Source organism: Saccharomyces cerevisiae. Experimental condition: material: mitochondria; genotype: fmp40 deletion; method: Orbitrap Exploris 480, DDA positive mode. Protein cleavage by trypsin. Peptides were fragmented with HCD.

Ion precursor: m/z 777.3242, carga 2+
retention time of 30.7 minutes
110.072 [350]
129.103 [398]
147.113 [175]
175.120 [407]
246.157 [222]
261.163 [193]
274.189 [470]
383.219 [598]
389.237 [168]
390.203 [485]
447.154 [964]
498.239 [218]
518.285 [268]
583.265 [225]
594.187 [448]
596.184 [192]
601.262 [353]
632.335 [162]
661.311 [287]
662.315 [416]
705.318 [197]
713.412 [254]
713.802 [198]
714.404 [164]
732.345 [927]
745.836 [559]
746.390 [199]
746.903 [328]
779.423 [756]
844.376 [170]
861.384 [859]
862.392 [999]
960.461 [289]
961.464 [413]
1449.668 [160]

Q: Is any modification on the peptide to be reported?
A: Yes. The peptide carries the following: cyclisation to pyroglutamate on the N-terminus and oxidation on M5.

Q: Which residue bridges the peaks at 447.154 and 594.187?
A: Subtraction gives 147.033, which matches the residue mass of methionine (M) with oxidation (147.035).

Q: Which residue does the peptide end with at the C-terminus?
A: R (arginine).

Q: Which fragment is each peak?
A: imm(H) at 110.07; y1+ at 175.12; y2+ at 246.16; y3+ at 383.22; b4+ at 447.15; y4+ at 498.24; b5+ at 594.19; y5+ at 661.31; y6+ at 732.35; y7+ at 861.38; y8+ at 960.46

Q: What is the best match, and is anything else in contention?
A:
1. [Gln->pyro-Glu]-QYGDM[Oxidation]VEAYDHAR (confidence 99%)

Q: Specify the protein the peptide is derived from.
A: Small ribosomal subunit protein mS23 (RSM25, P40496), residues 161 to 173.

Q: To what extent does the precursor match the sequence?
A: The mass error is +5.5 ppm, as the calculated m/z is 777.3199.

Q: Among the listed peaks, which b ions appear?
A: b4 and b5.